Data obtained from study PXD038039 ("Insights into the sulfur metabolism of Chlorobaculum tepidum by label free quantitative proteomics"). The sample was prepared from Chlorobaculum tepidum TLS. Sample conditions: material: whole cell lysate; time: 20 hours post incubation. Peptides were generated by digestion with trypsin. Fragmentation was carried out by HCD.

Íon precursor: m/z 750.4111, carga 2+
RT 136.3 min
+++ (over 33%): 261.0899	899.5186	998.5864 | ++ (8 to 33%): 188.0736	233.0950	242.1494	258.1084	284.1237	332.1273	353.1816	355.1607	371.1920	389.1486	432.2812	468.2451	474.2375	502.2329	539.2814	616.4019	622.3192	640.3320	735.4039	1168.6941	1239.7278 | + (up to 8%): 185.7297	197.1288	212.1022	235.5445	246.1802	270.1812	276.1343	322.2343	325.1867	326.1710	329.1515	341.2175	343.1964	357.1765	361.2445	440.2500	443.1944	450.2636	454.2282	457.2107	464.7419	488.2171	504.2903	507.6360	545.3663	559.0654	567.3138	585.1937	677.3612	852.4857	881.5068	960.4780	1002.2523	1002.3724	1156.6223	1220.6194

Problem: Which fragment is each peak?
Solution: 197.1288 int(VP) | 233.0950 a2 | 242.1494 int(AGI) | 258.1084 int(EAG) | 261.0899 b2 | 270.1812 int(GIV) | 284.1237 int(PAD) | 332.1273 b3 | 341.2175 int(AGIV) | 355.1607 int(PADA) | 361.2445 y3 | 371.1920 int(EAGI) | 389.1486 b4 | 432.2812 y4 | 450.2636 y9++ | 468.2451 int(PADAL) | 474.2375 a5 | 502.2329 b5 | 539.2814 int(PADALA) | 545.3663 y5 | 616.4019 y6 | 881.5068 y9-H2O | 899.5186 y9 | 998.5864 y10 | 1168.6941 y12 | 1239.7278 y13

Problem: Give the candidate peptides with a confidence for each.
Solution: MEAGIVPADALATIK
Est. probability: 0.99

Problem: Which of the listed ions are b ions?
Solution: b2, b3, b4 and b5.